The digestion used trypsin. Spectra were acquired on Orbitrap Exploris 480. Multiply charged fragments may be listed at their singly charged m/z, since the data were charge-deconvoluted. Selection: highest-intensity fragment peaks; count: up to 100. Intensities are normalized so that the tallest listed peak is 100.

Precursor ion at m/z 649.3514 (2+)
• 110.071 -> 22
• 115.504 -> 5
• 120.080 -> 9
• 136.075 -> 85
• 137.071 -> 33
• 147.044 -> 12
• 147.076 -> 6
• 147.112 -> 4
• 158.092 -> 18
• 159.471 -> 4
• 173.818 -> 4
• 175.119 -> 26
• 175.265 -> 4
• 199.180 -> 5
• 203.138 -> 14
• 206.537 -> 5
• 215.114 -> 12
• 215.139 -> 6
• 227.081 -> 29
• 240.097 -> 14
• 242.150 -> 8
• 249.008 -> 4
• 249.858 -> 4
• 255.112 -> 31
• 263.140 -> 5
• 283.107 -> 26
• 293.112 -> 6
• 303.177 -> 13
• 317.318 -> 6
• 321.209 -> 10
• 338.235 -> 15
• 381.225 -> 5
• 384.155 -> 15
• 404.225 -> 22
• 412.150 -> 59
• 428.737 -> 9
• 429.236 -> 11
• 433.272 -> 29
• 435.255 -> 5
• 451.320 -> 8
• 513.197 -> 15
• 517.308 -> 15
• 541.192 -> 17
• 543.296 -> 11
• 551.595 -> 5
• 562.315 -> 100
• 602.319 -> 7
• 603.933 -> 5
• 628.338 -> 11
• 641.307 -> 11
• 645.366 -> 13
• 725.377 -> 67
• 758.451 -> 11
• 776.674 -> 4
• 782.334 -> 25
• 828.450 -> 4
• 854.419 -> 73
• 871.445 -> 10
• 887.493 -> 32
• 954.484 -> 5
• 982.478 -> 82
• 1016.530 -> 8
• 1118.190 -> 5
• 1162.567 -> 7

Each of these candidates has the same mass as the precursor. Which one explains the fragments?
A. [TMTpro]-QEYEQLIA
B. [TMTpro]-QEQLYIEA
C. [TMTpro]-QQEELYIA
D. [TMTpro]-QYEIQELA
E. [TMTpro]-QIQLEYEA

A. In terms of matched b and y ions, the counts are 6 for A, 2 for B, 2 for C, 3 for D and 1 for E.

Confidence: near certain
Explained peaks: b2 562.315, imm Y 136.075, b5 982.478, b4 854.419, b3 725.377, b1 433.272, y2 203.138, a5 954.484